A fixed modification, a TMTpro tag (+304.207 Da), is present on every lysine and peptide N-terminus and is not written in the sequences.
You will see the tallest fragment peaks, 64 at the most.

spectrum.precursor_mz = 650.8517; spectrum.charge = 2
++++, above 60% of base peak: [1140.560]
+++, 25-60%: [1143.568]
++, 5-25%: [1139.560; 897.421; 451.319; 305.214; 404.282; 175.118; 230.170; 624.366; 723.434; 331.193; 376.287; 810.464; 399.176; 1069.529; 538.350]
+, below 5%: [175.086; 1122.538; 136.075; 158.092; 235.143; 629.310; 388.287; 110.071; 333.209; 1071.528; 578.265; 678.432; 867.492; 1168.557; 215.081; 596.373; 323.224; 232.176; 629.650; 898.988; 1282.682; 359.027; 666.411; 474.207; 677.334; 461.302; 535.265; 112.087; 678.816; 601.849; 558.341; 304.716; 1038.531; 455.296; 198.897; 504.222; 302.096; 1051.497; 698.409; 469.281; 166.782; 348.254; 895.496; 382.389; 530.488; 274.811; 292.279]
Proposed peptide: VGYVSGW[+15.9949]GR (75%); or none of these (25%)
Neutral mass: 1299.689 Da
Fragment matches:
| m/z | ion |
|---|---|
| 112.087 | Imm-R-17 |
| 136.075 | Imm-Y |
| 158.092 | y(1)-17 |
| 175.118 | y(1) |
| 305.214 | cleaved tag |
| 376.287 | a(1) |
| 404.282 | b(1) |
| 461.302 | b(2) |
| 474.207 | y(4)-17 |
| 578.265 | y(5) |
| 596.373 | a(3) |
| 624.366 | b(3) |
| 677.334 | y(6) |
| 723.434 | b(4) |
| 810.464 | b(5) |
| 867.492 | b(6) |
| 897.421 | y(8) |

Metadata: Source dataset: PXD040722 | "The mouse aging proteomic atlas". Organism of origin: Mus musculus. Sample conditions: strain: C57BL/6J; genotype: wild type; mixed in run: ages 6, 15, 24 and 30 months. Proteolysis: trypsin. Measurements were performed with Orbitrap Fusion Lumos as the instrument.